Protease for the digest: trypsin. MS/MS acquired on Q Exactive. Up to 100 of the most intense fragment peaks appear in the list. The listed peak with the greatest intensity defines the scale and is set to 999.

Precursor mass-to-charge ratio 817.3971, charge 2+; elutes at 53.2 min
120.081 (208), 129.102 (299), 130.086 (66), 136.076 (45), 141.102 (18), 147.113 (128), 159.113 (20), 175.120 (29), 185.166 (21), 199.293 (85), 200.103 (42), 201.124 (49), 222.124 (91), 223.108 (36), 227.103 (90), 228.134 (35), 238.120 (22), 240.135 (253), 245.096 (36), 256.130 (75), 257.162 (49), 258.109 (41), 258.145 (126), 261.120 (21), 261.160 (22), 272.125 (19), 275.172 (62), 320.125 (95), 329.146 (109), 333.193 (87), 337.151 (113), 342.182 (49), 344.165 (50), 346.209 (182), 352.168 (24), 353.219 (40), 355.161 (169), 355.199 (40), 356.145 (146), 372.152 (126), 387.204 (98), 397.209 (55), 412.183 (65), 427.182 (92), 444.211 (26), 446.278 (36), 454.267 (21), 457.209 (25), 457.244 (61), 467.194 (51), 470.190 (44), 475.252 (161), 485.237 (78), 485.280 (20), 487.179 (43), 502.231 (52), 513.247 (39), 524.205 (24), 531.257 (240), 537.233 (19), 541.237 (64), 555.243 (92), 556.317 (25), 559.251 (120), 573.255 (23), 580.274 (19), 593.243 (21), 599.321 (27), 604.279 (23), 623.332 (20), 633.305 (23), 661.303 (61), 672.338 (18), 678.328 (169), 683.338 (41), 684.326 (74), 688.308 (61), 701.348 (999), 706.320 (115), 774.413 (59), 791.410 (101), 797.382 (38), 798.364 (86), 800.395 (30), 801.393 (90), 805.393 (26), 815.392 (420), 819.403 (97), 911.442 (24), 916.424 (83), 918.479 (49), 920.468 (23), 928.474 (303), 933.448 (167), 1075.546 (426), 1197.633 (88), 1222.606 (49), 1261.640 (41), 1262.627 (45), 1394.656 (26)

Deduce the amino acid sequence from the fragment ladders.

With m/z 817.3971 and charge 2+, the precursor has a neutral mass of 1632.780 Da.

y ions: C-terminus first, starting mass water plus a proton (19.018):
y1 147.113: +128.095 = K
y2 275.172: +128.059 = Q
y3 346.209: +71.037 = A
y4 475.252: +129.043 = E
y6 701.348: +226.096 = perhaps E + P (order unknown)
y7 815.392: +114.044 = N
y8 928.474: +113.082 = L/I
y9 1075.546: +147.072 = F
y10 1222.606: +147.060 = F
y12 1394.656: +172.050 = perhaps D + G (order unknown)
Interval from the last y ion to the full peptide (MH+): 239.13 = residues left unassigned

Take a proton (1.007) as the start and read the b series from the N-terminus:
b ion 240.135: +239.128 = residues left unassigned
b ion 355.161: +115.026 = D
b ion 412.183: +57.022 = G
b ion 559.251: +147.068 = F
b ion 706.320: +147.069 = F
b ion 819.403: +113.083 = L/I
b ion 933.448: +114.045 = N

The steps fix [239.128 Da]DGFFLN[226.096 Da]EAQK, where a mass stands for residues that they leave open. L stands for leucine or isoleucine, which have the same mass.

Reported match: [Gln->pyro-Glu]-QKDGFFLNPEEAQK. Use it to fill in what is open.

The gap of 239.128 is [Gln->pyro-Glu]-QK, calculated 239.127.
The gap of 226.096 is PE, calculated 226.095.
Calculated mass 1632.778 Da; observed 1632.780 Da.

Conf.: 99%
Annotation: F immonium (120.08) | y1-18 (129.10) | y1-17 (130.09) | y1 (147.11) | internal-AQ (200.10) | b2-18 (222.12) | b2-17 (223.11) | internal-PE (227.10) | internal-LN (228.13) | b2 (240.14) | y2-18 (257.16) | y2-17 (258.15) | internal-FL (261.16) | y2 (275.17) | internal-DGF (320.13) | internal-EAQ (329.15) | b3-18 (337.15) | y3 (346.21) | internal-GFF (352.17) | b3 (355.16) | internal-PEE (356.15) | b4 (412.18) | internal-PEEA (427.18) | y4-18 (457.24) | internal-DGFF (467.19) | internal-NPEE (470.19) | y4 (475.25) | a5 (531.26) | b5-18 (541.24) | internal-PEEAQ (555.24) | b5 (559.25) | b10(2+) (580.27) | a6 (678.33) | y6-18 (683.34) | y6-17 (684.33) | b6-18 (688.31) | y6 (701.35) | b6 (706.32) | a7 (791.41) | y7-18 (797.38) | y7-17 (798.36) | b7-18 (801.39) | y7 (815.39) | b7 (819.40) | y8-17 (911.44) | b8-17 (916.42) | y8 (928.47) | b8 (933.45) | y9 (1075.55) | y10 (1222.61) | y12 (1394.66)